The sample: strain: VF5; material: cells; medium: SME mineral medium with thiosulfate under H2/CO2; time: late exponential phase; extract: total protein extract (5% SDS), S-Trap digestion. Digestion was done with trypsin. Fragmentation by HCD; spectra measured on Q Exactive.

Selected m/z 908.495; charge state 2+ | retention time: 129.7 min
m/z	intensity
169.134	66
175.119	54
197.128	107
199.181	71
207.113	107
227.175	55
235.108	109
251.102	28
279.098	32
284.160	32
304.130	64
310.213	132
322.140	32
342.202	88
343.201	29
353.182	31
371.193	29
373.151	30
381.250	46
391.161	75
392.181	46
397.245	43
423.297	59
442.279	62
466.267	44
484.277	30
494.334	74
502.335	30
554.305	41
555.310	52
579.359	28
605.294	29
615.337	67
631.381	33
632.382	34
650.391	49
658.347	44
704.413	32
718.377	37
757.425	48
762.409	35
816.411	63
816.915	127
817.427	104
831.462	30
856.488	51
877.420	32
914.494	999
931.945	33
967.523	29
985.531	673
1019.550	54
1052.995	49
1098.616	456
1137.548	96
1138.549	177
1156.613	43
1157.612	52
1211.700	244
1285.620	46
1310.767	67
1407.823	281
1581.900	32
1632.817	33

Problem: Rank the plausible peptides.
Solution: AYSSPVLLAPGEEITLR
Assignment confidence: 99%
Alternative assignments: none

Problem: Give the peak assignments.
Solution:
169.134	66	internal PV-CO
175.119	54	y1+
197.128	107	internal PV
199.181	71	internal LL-CO
207.113	107	a2+
227.175	55	internal LL
235.108	109	b2+
251.102	28	internal YS
279.098	32	n/a
284.160	32	internal SPV
304.130	64	b3-H2O+
310.213	132	internal PVL
322.140	32	b3+
342.202	88	n/a
343.201	29	n/a
353.182	31	n/a
371.193	29	internal SSPV
373.151	30	n/a
381.250	46	n/a
391.161	75	b4-H2O+
392.181	46	n/a
397.245	43	internal SPVL
423.297	59	internal PVLL
442.279	62	n/a
466.267	44	n/a
484.277	30	n/a
494.334	74	internal PVLLA
502.335	30	y4+
554.305	41	n/a
555.310	52	n/a
579.359	28	n/a
605.294	29	b6+
615.337	67	n/a
631.381	33	y5+
632.382	34	n/a
650.391	49	n/a
658.347	44	n/a
704.413	32	y13++
718.377	37	b7+
757.425	48	n/a
762.409	35	n/a
816.411	63	n/a
816.915	127	n/a
817.427	104	n/a
831.462	30	b8+
856.488	51	n/a
877.420	32	n/a
914.494	999	y8+
931.945	33	n/a
967.523	29	y9-H2O+
985.531	673	y9+
1019.550	54	n/a
1052.995	49	n/a
1098.616	456	y10+
1137.548	96	n/a
1138.549	177	n/a
1156.613	43	n/a
1157.612	52	n/a
1211.700	244	y11+
1285.620	46	n/a
1310.767	67	y12+
1407.823	281	y13+
1581.900	32	n/a
1632.817	33	n/a

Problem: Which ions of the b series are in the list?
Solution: b2, b3, b6, b7 and b8.

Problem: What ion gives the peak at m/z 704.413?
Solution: It is y13++ at m/z 704.413: the last 13 residues (PVLLAPGEEITLR), charge 2+.

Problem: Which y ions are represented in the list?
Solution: y1, y4, y5, y8, y9, y10, y11, y12 and y13.